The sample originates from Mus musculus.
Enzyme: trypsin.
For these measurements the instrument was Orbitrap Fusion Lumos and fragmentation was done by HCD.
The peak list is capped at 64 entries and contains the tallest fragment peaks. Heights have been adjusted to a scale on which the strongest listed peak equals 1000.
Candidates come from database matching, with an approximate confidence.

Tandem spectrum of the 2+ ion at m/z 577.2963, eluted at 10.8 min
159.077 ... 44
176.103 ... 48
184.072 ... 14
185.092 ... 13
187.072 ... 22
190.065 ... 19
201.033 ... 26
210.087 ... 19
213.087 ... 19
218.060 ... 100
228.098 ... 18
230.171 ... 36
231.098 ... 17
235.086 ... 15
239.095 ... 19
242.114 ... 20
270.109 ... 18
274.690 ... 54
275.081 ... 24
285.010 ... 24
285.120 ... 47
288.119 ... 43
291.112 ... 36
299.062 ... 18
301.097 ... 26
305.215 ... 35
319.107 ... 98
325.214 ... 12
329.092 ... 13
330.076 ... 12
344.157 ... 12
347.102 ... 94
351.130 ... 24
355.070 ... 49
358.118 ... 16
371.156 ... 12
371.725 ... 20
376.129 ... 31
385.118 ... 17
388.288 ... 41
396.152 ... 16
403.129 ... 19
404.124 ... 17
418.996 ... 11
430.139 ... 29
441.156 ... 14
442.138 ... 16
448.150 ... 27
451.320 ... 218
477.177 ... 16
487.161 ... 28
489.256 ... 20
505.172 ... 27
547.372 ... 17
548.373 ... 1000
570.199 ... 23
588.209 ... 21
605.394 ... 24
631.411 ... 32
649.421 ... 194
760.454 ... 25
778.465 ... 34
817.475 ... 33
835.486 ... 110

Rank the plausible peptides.
TGC[+57.0215]GETPK[+304.2071], 0.99

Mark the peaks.
159.08 (b2); 187.07 (internal-GE); 190.07 (internal-GC[+57.0215]-CO); 213.09 (internal-ET-H2O); 218.06 (internal-GC[+57.0215]); 231.10 (internal-ET); 270.11 (internal-GET-H2O); 275.08 (internal-GC[+57.0215]G); 288.12 (internal-GET); 291.11 (a3); 301.10 (b3-H2O); 305.22 (intact tag); 319.11 (b3); 329.09 (internal-C[+57.0215]GE-H2O); 347.10 (internal-C[+57.0215]GE); 358.12 (b4-H2O); 376.13 (b4); 404.12 (internal-GC[+57.0215]GE); 448.15 (internal-C[+57.0215]GET); 451.32 (y1); 477.18 (a5); 487.16 (b5-H2O); 489.26 (y6-H2O++); 505.17 (b5); 548.37 (y2); 588.21 (b6-H2O); 631.41 (y3-H2O); 649.42 (y3); 760.45 (y4-H2O); 778.47 (y4); 817.48 (y5-H2O); 835.49 (y5)

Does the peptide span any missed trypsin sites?
It has none.

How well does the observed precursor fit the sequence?
Calculated m/z 577.2958 implies an error of +0.9 ppm.